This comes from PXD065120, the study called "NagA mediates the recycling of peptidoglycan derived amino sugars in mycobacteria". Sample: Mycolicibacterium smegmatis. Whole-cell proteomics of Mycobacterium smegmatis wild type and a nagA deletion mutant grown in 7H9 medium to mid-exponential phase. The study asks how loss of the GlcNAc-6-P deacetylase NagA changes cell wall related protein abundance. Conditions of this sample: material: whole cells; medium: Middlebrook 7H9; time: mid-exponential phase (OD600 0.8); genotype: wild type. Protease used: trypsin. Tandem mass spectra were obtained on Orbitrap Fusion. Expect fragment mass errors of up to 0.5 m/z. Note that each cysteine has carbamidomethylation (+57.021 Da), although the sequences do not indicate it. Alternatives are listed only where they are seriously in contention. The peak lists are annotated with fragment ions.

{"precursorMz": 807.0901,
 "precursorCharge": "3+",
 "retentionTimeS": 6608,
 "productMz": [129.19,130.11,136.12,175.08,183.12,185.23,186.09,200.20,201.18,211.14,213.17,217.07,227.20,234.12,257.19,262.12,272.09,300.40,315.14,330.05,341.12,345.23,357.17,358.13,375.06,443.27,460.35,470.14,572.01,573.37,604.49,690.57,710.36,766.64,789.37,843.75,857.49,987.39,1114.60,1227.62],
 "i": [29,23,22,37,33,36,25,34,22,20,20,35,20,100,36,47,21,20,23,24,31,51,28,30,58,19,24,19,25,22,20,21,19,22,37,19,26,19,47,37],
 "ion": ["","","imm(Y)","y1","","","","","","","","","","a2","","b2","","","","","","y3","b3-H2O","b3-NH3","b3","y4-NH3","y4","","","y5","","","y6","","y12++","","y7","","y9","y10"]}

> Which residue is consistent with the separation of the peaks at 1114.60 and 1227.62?
The two peaks differ by 113.02; this matches leucine or isoleucine (L/I), residue mass 113.08.

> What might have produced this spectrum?
NFLVANALYWLQEFHIDGLR - 0.99

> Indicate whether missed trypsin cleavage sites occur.
The peptide contains none.

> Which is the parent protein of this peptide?
1,4-alpha-glucan branching enzyme GlgB (glgB, A0R1Y4), residues 395 to 414.